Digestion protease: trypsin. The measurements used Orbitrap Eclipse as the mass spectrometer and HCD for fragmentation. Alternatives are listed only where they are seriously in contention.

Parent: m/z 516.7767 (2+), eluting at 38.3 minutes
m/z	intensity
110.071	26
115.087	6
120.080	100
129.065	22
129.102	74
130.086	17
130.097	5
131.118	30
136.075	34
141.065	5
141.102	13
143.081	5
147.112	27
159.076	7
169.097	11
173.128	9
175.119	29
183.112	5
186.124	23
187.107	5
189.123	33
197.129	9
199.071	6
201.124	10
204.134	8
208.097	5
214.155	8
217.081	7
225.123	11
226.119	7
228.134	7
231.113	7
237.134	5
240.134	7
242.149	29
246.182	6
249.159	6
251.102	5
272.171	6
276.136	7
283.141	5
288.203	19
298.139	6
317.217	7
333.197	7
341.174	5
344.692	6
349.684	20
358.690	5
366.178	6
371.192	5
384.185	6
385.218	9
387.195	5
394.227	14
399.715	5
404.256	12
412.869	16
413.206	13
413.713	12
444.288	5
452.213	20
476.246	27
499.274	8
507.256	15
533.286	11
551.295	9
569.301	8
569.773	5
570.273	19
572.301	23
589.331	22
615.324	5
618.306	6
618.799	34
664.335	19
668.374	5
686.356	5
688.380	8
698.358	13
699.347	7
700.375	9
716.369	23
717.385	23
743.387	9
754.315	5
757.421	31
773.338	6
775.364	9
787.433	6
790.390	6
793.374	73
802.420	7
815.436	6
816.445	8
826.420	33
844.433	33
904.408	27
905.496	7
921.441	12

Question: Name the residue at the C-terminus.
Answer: Alanine [A].

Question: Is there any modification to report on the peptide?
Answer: No modifications to list.

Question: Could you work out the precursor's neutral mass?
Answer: The m/z less the proton mass (1.00728), all multiplied by 2, is 1031.539 Da.

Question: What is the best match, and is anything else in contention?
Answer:
- GAFGKPQGTVA - 99%

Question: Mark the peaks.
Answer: 189.123 (y2), 572.301 (y6), 757.421 (y8), 129.065 (b2), 276.136 (b3), 686.356 (b7), 743.387 (b8), 844.433 (b9), 826.420 (b9-H2O), 413.713 (b9-H2O++), 283.141 (internal PQG), 384.185 (internal PQGT), 120.080 (immonium F)

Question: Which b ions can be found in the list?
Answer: b2, b3, b7, b8 and b9.

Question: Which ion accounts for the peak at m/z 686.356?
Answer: The peak at m/z 686.356 comes from b7, that is, the first 7 residues (GAFGKPQ), charge 1+.